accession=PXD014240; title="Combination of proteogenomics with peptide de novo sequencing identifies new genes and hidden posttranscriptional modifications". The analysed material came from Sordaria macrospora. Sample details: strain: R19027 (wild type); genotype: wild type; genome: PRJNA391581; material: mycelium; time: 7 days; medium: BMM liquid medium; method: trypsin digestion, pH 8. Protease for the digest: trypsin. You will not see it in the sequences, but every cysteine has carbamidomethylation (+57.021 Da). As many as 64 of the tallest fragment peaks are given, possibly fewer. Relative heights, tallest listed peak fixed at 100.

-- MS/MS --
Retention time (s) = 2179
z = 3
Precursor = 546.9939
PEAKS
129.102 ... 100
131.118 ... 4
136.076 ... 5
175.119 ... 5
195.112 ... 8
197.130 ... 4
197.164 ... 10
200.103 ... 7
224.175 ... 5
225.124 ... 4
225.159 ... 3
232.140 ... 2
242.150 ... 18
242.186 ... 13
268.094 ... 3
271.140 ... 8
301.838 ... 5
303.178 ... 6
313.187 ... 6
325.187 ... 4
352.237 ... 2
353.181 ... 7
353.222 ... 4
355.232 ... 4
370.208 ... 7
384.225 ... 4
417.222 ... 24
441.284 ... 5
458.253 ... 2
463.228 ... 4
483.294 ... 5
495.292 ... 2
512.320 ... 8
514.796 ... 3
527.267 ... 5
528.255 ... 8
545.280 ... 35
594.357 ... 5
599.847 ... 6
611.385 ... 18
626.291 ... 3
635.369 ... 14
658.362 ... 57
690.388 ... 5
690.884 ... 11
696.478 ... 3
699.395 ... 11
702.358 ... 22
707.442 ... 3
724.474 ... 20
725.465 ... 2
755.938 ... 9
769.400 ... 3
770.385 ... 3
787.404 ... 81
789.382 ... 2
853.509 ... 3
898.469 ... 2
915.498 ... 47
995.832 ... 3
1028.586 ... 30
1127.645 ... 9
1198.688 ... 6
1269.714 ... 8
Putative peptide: KLQAAVLKELQNAGR
ID confidence: 0.99
Elemental formula: C71H127N23O21; Monoisotopic mass: 1637.9577 Da; Share of listed intensity explained: 72%; Bonds covered: 14 of 14; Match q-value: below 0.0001; From protein: AMP-dependent synthetase/ligase domain-containing protein (SMACR_01764, A0A8S9A0U6); Residues: 638-652; Species: Sordaria macrospora; Neutral mass: 1637.960 Da
Fragment ions: 787.40 is y7, 658.36 is y6, 915.50 is y8, 545.28 is y5, 1028.59 is y9, 417.22 is y4, 724.47 is b7, 242.15 is internal-LQ, 611.39 is b6, 635.37 is y12 2+, 242.19 is b2, 699.40 is y13 2+, 690.88 is y13-NH3 2+, 1127.65 is y10, 755.94 is y14 2+, 512.32 is b5, 1269.71 is y12, 271.14 is internal-QAA, 528.26 is y5-NH3, 200.10 is internal-QA, 370.21 is internal-QAAV, 313.19 is internal-LQA, 303.18 is y3, 1198.69 is y11, 599.85 is y11 2+, 441.28 is b4, 175.12 is y1, 594.36 is b6-NH3, 690.39 is y13-H2O 2+, 224.18 is b2-H2O, 353.22 is b3-NH3, 384.23 is internal-LQAA, 355.23 is internal-AAVL, 770.39 is y7-NH3, 225.16 is b2-NH3, 514.80 is y9 2+, 707.44 is b7-NH3, 696.48 is a7, 769.40 is y7-H2O, 898.47 is y8-NH3, 495.29 is b5-NH3, 458.25 is y8 2+, 232.14 is y2, 352.24 is b3-H2O